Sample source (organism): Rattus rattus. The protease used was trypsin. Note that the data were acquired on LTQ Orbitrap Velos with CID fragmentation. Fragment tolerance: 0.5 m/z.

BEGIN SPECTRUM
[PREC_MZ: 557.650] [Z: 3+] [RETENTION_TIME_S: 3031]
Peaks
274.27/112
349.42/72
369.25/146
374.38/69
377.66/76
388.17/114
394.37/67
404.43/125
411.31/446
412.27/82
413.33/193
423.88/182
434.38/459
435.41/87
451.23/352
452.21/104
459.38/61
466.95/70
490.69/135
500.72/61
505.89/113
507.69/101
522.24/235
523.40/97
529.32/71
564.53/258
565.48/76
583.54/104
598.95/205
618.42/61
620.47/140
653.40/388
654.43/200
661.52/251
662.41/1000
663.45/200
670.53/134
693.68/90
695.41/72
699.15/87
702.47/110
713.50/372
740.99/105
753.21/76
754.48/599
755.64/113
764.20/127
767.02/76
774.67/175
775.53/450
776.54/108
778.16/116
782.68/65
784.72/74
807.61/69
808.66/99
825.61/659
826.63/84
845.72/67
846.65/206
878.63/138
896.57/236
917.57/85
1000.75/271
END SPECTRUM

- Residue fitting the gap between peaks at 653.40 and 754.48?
  The gap equals 101.08 and corresponds to threonine (T), which has a residue mass of 101.05.

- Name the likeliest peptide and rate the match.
  (+304.21)-EIDIAATLEHVR - near certain, 99%

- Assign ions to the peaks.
    662.41 b3
  825.61 y7
  754.48 y6
  434.38 b1
  775.53 b4
  411.31 y3
  653.40 y5
  896.57 y8
  846.65 b5
  663.45 b3 M+1
  654.43 y5 M+1
  413.33 y7^2+ or y11^3+
  404.43 y7-H2O^2+
  755.64 y6 M+1
  274.27 y2
  776.54 b4 M+1
  435.41 b1 M+1
  917.57 b6
  826.63 y7 M+1
  412.27 y3 M+1
  377.66 y6^2+
  529.32 b2-H2O
  394.37 y3-NH3
  459.38 b6^2+

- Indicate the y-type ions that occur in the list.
  y2, y3, y5, y6, y7 and y8.